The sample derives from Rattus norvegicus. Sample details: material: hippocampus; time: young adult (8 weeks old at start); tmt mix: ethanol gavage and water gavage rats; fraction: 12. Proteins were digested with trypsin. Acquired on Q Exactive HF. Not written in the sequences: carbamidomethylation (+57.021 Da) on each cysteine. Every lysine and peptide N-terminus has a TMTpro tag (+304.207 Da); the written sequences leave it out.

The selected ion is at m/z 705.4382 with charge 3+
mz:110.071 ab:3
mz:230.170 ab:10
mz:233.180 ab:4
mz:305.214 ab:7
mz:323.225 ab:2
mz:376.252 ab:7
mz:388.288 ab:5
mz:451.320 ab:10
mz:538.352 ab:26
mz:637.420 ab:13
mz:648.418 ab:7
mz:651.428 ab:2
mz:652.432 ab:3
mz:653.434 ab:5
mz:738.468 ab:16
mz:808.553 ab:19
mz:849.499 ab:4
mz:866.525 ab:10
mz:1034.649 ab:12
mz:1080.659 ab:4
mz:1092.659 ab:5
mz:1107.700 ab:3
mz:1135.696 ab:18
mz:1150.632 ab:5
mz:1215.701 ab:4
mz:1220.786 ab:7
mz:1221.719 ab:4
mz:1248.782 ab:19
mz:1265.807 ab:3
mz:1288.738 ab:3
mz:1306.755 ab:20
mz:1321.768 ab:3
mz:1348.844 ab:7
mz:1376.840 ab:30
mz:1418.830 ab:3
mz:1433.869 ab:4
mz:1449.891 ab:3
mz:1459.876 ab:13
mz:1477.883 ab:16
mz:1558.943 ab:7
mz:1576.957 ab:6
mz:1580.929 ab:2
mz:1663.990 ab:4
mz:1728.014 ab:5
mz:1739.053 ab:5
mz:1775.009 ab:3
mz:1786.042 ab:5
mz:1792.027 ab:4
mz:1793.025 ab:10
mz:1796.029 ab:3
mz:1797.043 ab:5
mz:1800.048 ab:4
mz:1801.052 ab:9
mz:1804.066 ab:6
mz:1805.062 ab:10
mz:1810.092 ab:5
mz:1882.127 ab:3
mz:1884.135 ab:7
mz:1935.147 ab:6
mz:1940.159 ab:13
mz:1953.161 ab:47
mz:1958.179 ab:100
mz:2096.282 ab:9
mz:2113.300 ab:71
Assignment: AKPETLQTVSK
Reliability: 0.99
Elemental formula: C76[13C]21H167N17[15N]6O27
Monoisotopic mass: 2113.2928 Da
Bond coverage: 9 of 10
Protein's organism: Rattus norvegicus
Matched peaks: y1+ at 451.320, y2+ at 538.352, y3+ at 637.420, y4+ at 738.468, y5+ at 866.525, y7+ at 1080.659, y9+ at 1306.755, y10+ at 1739.053, b1+ at 376.252, b2+ at 808.553, b4+ at 1034.649, b5+ at 1135.696, b6+ at 1248.782, b7+ at 1376.840, b8+ at 1477.883, b9+ at 1576.957, b10+ at 1663.990, y5-NH3+ at 849.499, y9-H2O+ at 1288.738, b8-H2O+ at 1459.876, b9-H2O+ at 1558.943, a5+ at 1107.700, a6+ at 1220.786, a7+ at 1348.844, a8+ at 1449.891, whole tag at 305.214